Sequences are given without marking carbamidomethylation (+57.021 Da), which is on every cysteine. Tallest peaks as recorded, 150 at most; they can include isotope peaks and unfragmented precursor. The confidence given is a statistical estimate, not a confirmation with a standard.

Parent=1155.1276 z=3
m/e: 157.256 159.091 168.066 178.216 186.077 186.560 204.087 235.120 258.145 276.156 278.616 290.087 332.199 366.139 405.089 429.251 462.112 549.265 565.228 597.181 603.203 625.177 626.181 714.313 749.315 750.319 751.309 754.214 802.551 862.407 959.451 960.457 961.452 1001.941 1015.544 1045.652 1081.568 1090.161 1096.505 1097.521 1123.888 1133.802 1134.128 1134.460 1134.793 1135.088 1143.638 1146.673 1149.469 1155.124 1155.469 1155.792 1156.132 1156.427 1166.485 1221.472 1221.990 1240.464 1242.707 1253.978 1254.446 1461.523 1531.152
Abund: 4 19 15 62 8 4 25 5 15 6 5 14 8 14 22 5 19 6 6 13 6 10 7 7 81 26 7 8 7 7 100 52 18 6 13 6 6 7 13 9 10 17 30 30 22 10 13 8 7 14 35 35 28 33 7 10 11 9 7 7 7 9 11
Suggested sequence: CN[Ammonia-loss]M[Oxidation]GYEYSERGDSVCTESGWHPLPSCEEK
Probability correct: 0.40
Alternative assignments: none of these (0.60)
Precursor neutral mass: 3462.361 Da
What each peak is:
y2	276.16
y4	565.23
y6	749.32
y7	862.41
y8	959.45
y9	1096.51
y17++	1001.94
b3	405.09
b4	462.11
b5	625.18
b6	754.21
b12	1461.52
y2-H2O	258.15
a5	597.18
precursor-CH4SO+++	1133.80
precursor-NH3+++	1149.47
precursor+++	1155.12
internal HP	235.12
imm. W	159.09
b5 13C	626.18
y6 13C	750.32
y8 13C	960.46
y8 13C2	961.45
precursor-CH4SO+++ 13C	1134.13
precursor-CH4SO+++ 13C2	1134.46
precursor-CH4SO+++ 13C3	1134.79

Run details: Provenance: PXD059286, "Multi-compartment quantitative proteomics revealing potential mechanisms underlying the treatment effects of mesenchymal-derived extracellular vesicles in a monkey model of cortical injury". The origin of the sample is Macaca mulatta. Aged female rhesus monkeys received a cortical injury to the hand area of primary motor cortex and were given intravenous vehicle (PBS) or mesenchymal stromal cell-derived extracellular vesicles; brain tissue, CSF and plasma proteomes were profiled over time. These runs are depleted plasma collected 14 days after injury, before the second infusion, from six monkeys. Proteins were cut into peptides with trypsin. The peptide ions were fragmented by HCD; the mass spectrometer was Orbitrap Fusion Lumos.